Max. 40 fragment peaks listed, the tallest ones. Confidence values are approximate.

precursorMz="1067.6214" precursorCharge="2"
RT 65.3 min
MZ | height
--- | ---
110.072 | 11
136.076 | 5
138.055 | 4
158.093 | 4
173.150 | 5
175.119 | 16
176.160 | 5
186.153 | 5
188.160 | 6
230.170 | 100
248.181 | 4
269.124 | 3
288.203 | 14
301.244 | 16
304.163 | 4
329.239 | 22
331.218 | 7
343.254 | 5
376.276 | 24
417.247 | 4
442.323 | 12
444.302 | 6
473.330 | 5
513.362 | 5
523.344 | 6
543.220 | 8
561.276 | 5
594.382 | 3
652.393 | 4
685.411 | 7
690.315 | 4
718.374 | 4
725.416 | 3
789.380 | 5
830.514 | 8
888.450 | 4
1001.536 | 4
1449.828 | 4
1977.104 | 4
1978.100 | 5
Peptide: (tmt)-VLAGDK(tmt)NFITAEELR (confident, 99%)
Modifications: a TMT 6/10/11-plex tag on the N-terminus and a TMT 6/10/11-plex tag on K6
Elemental formula: C90[13C]8H162N22[15N]2O28
Calculated mass: 2133.2199 Da
Precursor mass error: +3.9 ppm
Share of listed intensity explained: 58%
Cleavages seen: 9 of 14
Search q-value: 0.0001
Protein: Alpha-actinin-4 (Actn4, P57780)
Residues: 855-869
Matched peaks: cleaved tag at 230.170, b1 at 329.239, y1 at 175.119, a1 at 301.244, y2 at 288.203, b2 at 442.323, b5 at 685.411, b3 at 513.362, y1-NH3 at 158.093, y3 at 417.247, y6 at 718.374, y10 at 1449.828, b8^2+ at 652.393, y10^2+ at 725.416

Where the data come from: Species of origin: Mus musculus. Conditions of this sample: material: skeletal muscle. Digestion was done with trypsin. Instrument used: Q Exactive HF.